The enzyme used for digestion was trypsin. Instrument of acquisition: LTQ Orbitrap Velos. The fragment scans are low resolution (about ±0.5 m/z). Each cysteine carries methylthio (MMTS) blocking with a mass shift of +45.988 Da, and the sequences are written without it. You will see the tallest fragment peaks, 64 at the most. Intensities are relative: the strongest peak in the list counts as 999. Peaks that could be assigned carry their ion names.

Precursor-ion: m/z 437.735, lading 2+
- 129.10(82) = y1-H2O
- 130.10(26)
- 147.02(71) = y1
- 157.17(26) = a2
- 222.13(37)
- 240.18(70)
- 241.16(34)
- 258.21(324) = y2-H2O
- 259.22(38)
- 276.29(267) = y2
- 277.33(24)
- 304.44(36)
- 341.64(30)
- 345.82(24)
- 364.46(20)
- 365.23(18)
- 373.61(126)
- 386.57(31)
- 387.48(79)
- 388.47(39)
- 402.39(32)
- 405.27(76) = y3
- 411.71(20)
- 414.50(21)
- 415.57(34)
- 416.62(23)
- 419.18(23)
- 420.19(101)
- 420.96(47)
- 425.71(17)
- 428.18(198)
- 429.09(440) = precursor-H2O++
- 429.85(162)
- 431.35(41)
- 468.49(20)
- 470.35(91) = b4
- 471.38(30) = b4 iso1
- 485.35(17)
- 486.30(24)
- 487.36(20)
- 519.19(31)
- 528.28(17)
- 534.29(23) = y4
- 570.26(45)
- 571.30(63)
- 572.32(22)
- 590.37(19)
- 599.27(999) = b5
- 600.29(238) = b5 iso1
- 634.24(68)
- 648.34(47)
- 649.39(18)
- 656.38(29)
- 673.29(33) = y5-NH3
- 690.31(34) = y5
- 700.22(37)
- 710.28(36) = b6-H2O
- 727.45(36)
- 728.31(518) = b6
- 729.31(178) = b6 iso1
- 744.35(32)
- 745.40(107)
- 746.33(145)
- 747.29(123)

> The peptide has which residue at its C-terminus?
Lysine (K).

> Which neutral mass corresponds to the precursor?
That works out to 873.455 Da: (m/z − 1.00728) × 2.

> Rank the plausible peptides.
ALREEEK (99%)

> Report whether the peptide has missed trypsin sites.
1 skipped, after R3.